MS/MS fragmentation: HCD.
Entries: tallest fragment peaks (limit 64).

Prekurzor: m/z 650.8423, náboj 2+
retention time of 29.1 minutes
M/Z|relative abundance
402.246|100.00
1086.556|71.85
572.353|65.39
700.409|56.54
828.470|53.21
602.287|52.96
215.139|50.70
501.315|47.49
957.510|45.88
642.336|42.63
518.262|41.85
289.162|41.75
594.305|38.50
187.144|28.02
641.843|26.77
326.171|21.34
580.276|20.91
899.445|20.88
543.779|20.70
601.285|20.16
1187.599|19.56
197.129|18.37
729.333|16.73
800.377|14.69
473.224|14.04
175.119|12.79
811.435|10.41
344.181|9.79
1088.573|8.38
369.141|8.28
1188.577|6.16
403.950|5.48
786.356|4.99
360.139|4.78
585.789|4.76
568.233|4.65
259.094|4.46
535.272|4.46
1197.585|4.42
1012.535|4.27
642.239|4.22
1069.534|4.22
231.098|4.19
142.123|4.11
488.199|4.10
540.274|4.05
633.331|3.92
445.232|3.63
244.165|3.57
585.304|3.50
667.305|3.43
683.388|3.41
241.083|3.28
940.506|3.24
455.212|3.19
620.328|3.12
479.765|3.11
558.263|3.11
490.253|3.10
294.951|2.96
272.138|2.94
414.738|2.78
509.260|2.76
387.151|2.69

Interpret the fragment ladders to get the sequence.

Precursor (2+) at m/z 650.8423: neutral mass 1299.670 Da.

y ions read from the C-terminal end; the starting point is water plus a proton (19.018):
y1 175.119: +156.101 = R
y2 289.162: +114.043 = N
y3 402.246: +113.084 = L/I
y4 501.315: +99.069 = V
y5 572.353: +71.038 = A
y6 700.409: +128.056 = Q
y7 828.470: +128.061 = Q
y8 957.510: +129.040 = E
y9 1086.556: +129.046 = E
y10 1187.599: +101.043 = T
Taking the last y ion from MH+ leaves 113.08 = L/I

The b-ion series, read from the N-terminus, with a start of 1.007 (one proton):
b2 215.139: +214.132 = a mass that would fit L/I + T
b3 344.181: +129.042 = E
b4 473.224: +129.043 = E
b5 601.285: +128.061 = Q
b6 729.333: +128.048 = Q
b7 800.377: +71.044 = A
b8 899.445: +99.068 = V
b9 1012.535: +113.090 = L/I
The gap from the last b ion to the whole peptide (MH+, less water) is 270.13, which corresponds to a mass that would fit N + R

The matching peptide is ITEEQQAVLNR; 1299.678 Da is its calculated mass. The mass differences alone cannot distinguish L from I.

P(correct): 0.90
Annotated peaks:
ion	m/z
y1	175.119
y2	289.162
y3	402.246
y4	501.315
y5	572.353
y6	700.409
y7	828.470
y7++	414.738
y8	957.510
y9	1086.556
y9++	543.779
y10	1187.599
y10++	594.305
b2	215.139
b3	344.181
b4	473.224
b5	601.285
b6	729.333
b7	800.377
b8	899.445
b9	1012.535
y2-NH3	272.138
y6-NH3	683.388
y7-NH3	811.435
y9-NH3	1069.534
y9-NH3++	535.272
y10-H2O++	585.304
y10-NH3++	585.789
b2-H2O	197.129
b3-H2O	326.171
b4-H2O	455.212
a2	187.144
a4	445.232
precursor-H2O++	641.843
precursor-NH3++	642.336
internal TE	231.098
internal EE-H2O	241.083
internal EE	259.094
internal TEE	360.139
internal EEQ-H2O	369.141
internal EEQ	387.151
internal TEEQ	488.199